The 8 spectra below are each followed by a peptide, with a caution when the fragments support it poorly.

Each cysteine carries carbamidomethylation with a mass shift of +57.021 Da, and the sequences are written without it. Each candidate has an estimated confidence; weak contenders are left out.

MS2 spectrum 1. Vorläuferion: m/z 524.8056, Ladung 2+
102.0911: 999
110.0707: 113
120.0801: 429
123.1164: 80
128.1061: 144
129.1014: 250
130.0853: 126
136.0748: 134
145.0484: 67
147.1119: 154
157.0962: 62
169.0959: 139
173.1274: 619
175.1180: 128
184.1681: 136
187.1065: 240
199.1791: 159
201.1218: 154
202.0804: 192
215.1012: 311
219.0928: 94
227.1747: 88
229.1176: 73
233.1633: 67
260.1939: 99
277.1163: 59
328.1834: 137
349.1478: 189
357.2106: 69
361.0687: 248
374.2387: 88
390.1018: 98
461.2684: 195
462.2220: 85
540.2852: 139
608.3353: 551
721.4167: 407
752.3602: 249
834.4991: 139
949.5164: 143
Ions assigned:
ion	m/z
y1+ +K	147.1119
y2+ +I	260.1939
y3+ +N	374.2387
y4+ +S	461.2684
y5+ +F	608.3353
y6+ +L	721.4167
y7+ +I	834.4991
y8+ +D	949.5164
b2+ +VD	215.1012
b3+ +I	328.1834
y1-H2O+	129.1014
y1-NH3+	130.0853
y3-NH3+	357.2106
a2+	187.1065
FSN internal	349.1478
imm. F	120.0801
Match: VDILFSNIK, 99%

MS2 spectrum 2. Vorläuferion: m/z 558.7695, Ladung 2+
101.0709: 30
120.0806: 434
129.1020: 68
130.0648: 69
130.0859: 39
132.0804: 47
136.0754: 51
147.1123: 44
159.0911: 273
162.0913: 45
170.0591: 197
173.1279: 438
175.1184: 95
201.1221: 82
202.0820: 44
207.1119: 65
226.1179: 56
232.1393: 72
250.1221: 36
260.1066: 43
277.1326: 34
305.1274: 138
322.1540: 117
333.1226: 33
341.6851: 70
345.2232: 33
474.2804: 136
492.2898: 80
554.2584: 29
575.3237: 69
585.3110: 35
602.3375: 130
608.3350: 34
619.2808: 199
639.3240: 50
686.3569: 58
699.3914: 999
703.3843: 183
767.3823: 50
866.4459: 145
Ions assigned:
ion	m/z
y1+ +R	175.1184
y2+ +G	232.1393
y3+ +I	345.2232
y4+ +F	492.2898
y5+ +M(ox)	639.3240
y6+ +Q	767.3823
y4-H2O+	474.2804
y5-CH4SO+	575.3237
y6-CH4SO+	703.3843
y7-CH4SO+	866.4459
a2+	322.1540
imm. Q	101.0709
imm. F	120.0806
imm. Y	136.0754
imm. W	159.0911
Match: WYQM(ox)FIGR, 99%

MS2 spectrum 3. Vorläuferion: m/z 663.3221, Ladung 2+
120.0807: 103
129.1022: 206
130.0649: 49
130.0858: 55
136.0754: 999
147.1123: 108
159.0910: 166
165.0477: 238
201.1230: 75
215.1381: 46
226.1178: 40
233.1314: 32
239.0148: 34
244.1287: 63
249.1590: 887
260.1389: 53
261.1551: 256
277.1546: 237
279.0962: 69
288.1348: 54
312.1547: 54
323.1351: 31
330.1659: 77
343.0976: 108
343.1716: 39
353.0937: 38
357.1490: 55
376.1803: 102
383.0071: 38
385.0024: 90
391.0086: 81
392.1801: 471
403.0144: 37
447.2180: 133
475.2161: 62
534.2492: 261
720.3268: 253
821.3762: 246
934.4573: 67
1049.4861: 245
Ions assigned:
ion	m/z
y1+ +K	147.1123
y2+ +N	261.1551
y3+ +D	376.1803
y4+ +A	447.2180
y5+ +S	534.2492
y6+ +W	720.3268
y7+ +T	821.3762
y8+ +L	934.4573
y9+ +D	1049.4861
b2+ +LY	277.1546
b3+ +D	392.1801
y1-H2O+	129.1022
y1-NH3+	130.0858
y2-NH3+	244.1287
a2+	249.1590
LT internal	215.1381
TW-CO internal	260.1389
YD internal	279.0962
TW internal	288.1348
DLT-H2O internal	312.1547
DLT internal	330.1659
imm. Y	136.0754
imm. W	159.0910
Match: LYDLTWSADNK, 99%

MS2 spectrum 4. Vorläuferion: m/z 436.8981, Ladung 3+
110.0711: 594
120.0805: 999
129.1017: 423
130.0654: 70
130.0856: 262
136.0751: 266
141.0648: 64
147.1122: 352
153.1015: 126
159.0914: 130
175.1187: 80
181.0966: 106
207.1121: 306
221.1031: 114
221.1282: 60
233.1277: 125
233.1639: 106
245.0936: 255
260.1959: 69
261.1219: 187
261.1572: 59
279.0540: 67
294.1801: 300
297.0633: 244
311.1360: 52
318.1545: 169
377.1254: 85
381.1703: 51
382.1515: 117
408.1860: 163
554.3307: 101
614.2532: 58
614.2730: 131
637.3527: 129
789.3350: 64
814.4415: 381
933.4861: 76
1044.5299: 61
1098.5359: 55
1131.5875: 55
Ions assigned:
ion	m/z
y1+ +K	147.1122
y2+ +F	294.1801
y4+ +FI	554.3307
y6+ +PY	814.4415
y8+ +M(ox)H	1098.5359
y1-H2O+	129.1017
y1-NH3+	130.0856
y9-CH4SO+	1131.5875
PY-CO internal	233.1277
FI-CO internal	233.1639
PM(ox) internal	245.0936
PY internal	261.1219
FI internal	261.1572
YF internal	311.1360
PM(ox)H internal	382.1515
PM(ox)HPYF internal	789.3350
imm. H	110.0711
imm. F	120.0805
imm. Y	136.0751
Match: LPM(ox)HPYFIFK, 99%

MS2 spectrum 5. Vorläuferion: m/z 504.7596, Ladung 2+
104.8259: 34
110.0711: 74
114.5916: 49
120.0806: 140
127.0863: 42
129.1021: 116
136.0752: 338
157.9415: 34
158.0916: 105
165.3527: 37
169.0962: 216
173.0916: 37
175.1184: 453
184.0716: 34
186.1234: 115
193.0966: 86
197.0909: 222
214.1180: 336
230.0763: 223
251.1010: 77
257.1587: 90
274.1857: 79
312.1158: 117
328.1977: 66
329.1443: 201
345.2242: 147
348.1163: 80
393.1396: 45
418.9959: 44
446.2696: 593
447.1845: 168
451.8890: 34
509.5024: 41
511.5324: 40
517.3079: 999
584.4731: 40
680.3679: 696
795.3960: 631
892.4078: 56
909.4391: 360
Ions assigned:
ion	m/z
y1+ +R	175.1184
y2+ +V	274.1857
y3+ +A	345.2242
y4+ +T	446.2696
y5+ +A	517.3079
y6+ +Y	680.3679
y7+ +D	795.3960
y8+ +N	909.4391
b2+ +VN	214.1180
b3+ +D	329.1443
y1-NH3+	158.0916
y2-NH3+	257.1587
y3-NH3+	328.1977
y8-NH3+	892.4078
b2-NH3+	197.0909
b3-NH3+	312.1158
a2+	186.1234
AT internal	173.0916
ND internal	230.0763
NDY internal	393.1396
imm. Y	136.0752
Match: VNDYATAVR, 99%

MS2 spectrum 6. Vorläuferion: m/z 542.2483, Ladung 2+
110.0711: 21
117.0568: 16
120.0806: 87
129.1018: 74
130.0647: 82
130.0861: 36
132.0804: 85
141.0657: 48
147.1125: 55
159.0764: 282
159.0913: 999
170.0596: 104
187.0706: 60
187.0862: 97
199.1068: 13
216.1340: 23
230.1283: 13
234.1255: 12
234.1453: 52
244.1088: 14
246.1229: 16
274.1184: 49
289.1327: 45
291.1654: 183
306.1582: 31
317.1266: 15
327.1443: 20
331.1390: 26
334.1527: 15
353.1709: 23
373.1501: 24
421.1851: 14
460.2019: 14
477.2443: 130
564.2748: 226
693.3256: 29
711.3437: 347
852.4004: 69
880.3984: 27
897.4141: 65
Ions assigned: none
Match: no confident match

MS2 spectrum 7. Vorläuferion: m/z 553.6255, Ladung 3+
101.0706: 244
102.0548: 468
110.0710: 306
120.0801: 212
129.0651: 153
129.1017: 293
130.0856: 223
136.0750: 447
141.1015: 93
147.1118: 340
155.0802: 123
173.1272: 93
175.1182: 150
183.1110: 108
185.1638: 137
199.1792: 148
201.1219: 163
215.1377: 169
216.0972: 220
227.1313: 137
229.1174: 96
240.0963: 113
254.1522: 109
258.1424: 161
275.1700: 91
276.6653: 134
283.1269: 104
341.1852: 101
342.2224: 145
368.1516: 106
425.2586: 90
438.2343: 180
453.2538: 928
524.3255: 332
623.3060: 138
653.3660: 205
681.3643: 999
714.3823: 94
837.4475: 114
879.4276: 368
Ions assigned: none
Match: unidentified

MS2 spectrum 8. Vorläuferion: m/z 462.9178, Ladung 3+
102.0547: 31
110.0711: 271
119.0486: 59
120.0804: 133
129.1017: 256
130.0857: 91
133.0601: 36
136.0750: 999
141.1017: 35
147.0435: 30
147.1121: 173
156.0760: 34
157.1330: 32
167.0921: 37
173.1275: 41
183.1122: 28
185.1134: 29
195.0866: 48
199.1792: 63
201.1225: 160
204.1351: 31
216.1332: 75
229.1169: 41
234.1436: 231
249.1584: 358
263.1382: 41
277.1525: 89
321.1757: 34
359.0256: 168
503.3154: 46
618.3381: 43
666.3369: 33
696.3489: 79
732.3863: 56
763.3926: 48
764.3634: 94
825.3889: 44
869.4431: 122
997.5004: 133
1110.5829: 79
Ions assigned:
ion	m/z
y1+ +K	147.1121
y2+ +S	234.1436
y5+ +GVI	503.3154
y6+ +D	618.3381
y11+	1110.5829
b2+ +YI	277.1525
b6++	321.1757
y1-H2O+	129.1017
y1-NH3+	130.0857
y2-H2O+	216.1332
a2+	249.1584
GH-CO internal	167.0921
IS-CO internal	173.1275
IS-H2O internal	183.1122
GH internal	195.0866
IS internal	201.1225
imm. H	110.0711
imm. Y	136.0750
Match: YIVAGHQDGVISK, 90%

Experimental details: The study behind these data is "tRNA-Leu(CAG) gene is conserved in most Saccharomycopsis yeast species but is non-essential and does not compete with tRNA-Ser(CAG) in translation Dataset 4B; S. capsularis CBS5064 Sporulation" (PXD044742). The analysed material came from Saccharomycopsis capsularis. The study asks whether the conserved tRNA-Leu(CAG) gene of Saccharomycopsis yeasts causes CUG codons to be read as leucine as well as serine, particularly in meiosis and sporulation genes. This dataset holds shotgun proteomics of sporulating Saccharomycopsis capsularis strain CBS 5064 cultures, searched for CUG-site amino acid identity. Digest: trypsin. Tandem mass spectra were obtained on Q Exactive. The peak lists were processed by MaxQuant, which moves fragments of known charge to their 1+ m/z.